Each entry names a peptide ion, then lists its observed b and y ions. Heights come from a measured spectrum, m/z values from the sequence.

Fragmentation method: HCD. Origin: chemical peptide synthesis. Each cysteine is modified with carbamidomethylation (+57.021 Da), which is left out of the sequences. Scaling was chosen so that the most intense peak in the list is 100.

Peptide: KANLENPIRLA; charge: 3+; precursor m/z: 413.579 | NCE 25
* 683.4199  13.0% (y6)
* 670.3519  12.0% (b6)
* 569.3770  67.0% (y5)
* 556.3090  30.0% (b5)
* 518.7985  1.0% (b9++)
* 472.3242  21.0% (y4)
* 427.2664  41.0% (b4)
* 359.2401  16.0% (y3)
* 342.2136  8.0% (y6++)
* 335.6796  2.0% (b6++)
* 314.1823  10.0% (b3)
* 285.1921  100.0% (y5++)
* 278.6581  7.0% (b5++)
* 203.1390  3.0% (y2)
* 200.1394  3.0% (b2)

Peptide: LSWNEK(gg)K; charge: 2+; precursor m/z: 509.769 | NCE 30
* 905.4476  100.0% (y6)
* 872.4261  2.0% (b6)
* 818.4155  83.0% (y5)
* 632.3362  79.0% (y4)
* 630.2882  2.0% (b5)
* 518.2933  22.0% (y3)
* 453.2274  22.0% (y6++)
* 409.7114  25.0% (y5++)
* 389.2507  30.0% (y2)
* 387.2027  5.0% (b3)
* 201.1234  37.0% (b2)
* 147.1128  17.0% (y1)

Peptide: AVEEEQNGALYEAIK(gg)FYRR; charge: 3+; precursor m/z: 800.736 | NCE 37
* 1115.5480  51.0% (y17++)
* 1051.0267  46.0% (y16++)
* 1041.4847  9.0% (b10)
* 986.5054  61.0% (y15++)
* 921.9841  63.0% (y14++)
* 883.4897  10.0% (y5)
* 857.9548  75.0% (y13++)
* 800.9333  87.0% (y12++)
* 772.4226  22.0% (y11++)
* 736.9041  35.0% (y10++)
* 680.3621  31.0% (y9++)
* 598.8304  15.0% (y8++)
* 534.3091  30.0% (y7++)
* 300.1554  25.0% (b3)
* 175.1190  72.0% (y1)
* 171.1128  100.0% (b2)

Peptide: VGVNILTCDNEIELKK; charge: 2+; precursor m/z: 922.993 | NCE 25
* 1589.8203  9.0% (y13)
* 1570.7781  8.0% (b14)
* 1475.7775  12.0% (y12)
* 1457.6941  8.0% (b13)
* 1362.6934  91.0% (y11)
* 1328.6515  5.0% (b12)
* 1249.6093  100.0% (y10)
* 1215.5674  7.0% (b11)
* 1148.5616  32.0% (y9)
* 988.5309  14.0% (y8)
* 972.4819  11.0% (b9)
* 873.5040  12.0% (y7)
* 873.4587  9.0% (y15++)
* 857.4550  3.0% (b8)
* 844.9480  15.0% (y14++)
* 795.4138  39.0% (y13++)
* 738.3923  10.0% (y12++)
* 697.4243  7.0% (b7)
* 681.8503  6.0% (y11++)
* 630.4185  7.0% (y5)
* 596.3766  28.0% (b6)
* 517.3344  22.0% (y4)
* 483.2926  46.0% (b5)
* 388.2918  15.0% (y3)
* 370.2085  30.0% (b4)
* 275.2078  18.0% (y2)
* 256.1656  7.0% (b3)
* 157.0972  2.0% (b2)
* 147.1128  10.0% (y1)

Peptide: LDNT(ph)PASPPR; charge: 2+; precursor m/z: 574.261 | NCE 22
* 1034.4303  5.0% (y9)
* 919.4033  9.0% (y8)
* 805.3604  4.0% (y7)
* 779.2971  23.0% (b7)
* 692.2651  10.0% (b6)
* 624.3464  76.0% (y6)
* 527.2936  5.0% (y5)
* 524.1752  15.0% (b4)
* 517.7188  12.0% (y9++)
* 460.2053  19.0% (y8++)
* 456.2565  24.0% (y4)
* 369.2245  100.0% (y3)
* 343.1612  12.0% (b3)
* 272.1717  3.0% (y2)
* 229.1183  9.0% (b2)
* 175.1190  5.0% (y1)

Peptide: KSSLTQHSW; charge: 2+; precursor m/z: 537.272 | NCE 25
* 945.4424  41.0% (y8)
* 869.4476  8.0% (b8)
* 858.4105  17.0% (y7)
* 782.4155  32.0% (b7)
* 771.3784  4.0% (y6)
* 658.2944  12.0% (y5)
* 645.3566  10.0% (b6)
* 557.2466  6.0% (y4)
* 517.2980  4.0% (b5)
* 473.2249  1.0% (y8++)
* 435.2274  100.0% (b8++)
* 429.1881  19.0% (y3)
* 416.2504  6.0% (b4)
* 391.7114  24.0% (b7++)
* 303.1663  2.0% (b3)
* 292.1292  53.0% (y2)
* 216.1343  10.0% (b2)
* 205.0972  13.0% (y1)

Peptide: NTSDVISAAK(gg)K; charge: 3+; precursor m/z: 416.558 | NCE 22
* 731.4410  13.0% (y6)
* 717.3414  2.0% (b7)
* 630.3093  7.0% (b6)
* 618.3569  100.0% (y5)
* 567.3117  13.0% (y10++)
* 531.3250  28.0% (y4)
* 517.2253  38.0% (b5)
* 516.7878  7.0% (y9++)
* 460.2878  31.0% (y3)
* 418.1569  18.0% (b4)
* 415.7584  3.0% (y7++)
* 389.2507  9.0% (y2)
* 366.2242  7.0% (y6++)
* 309.6821  23.0% (y5++)
* 266.1661  8.0% (y4++)
* 230.6475  2.0% (y3++)
* 216.0979  16.0% (b2)
* 147.1128  6.0% (y1)